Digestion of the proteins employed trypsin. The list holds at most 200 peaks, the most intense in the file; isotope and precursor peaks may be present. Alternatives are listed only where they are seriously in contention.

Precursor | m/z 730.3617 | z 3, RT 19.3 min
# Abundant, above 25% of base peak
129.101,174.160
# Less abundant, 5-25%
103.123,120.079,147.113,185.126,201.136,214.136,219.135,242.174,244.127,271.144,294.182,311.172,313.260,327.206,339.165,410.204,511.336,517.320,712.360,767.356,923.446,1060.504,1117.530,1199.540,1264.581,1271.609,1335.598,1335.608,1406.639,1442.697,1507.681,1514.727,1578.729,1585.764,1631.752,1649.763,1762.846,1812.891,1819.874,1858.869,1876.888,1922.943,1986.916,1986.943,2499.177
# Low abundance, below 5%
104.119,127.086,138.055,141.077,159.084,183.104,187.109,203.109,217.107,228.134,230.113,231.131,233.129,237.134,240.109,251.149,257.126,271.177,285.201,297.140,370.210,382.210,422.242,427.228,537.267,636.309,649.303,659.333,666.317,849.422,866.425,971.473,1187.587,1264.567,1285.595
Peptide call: LAQGGLAATAAM(+15.99)GHGVTEDQFK (99%)
Precursor error: +2.3 ppm
Matched intensity: 57%
Cleavages seen: 20 of 21
Order taken from the database: L1-A2
Assignments:
120.079 → immonium F
129.101 → y(1)-H2O
147.113 → y(1)
185.126 → b(2)
203.109 → y(3)-NH3^2
228.134 → internal GGL
244.127 → internal AAT
257.126 → internal AQG
294.182 → y(2)
370.210 → b(4)
410.204 → b(5)-NH3
422.242 → y(3)
427.228 → b(5)
537.267 → y(4)
666.317 → y(5)
767.356 → y(6)
866.425 → y(7)
923.446 → y(8)
1060.504 → y(9)
1117.530 → y(10)
1264.567 → y(11)
1271.609 → y(12)-CH4SO
1335.598 → y(12)
1406.639 → y(13)
1507.681 → y(14)
1514.727 → y(15)-CH4SO
1578.729 → y(15)
1585.764 → y(16)-CH4SO
1631.752 → y(16)-H2O
1649.763 → y(16)
1762.846 → y(17)
1812.891 → y(19)-CH4SO
1819.874 → y(18)
1858.869 → y(19)-H2O
1876.888 → y(19)
1986.943 → y(20)-H2O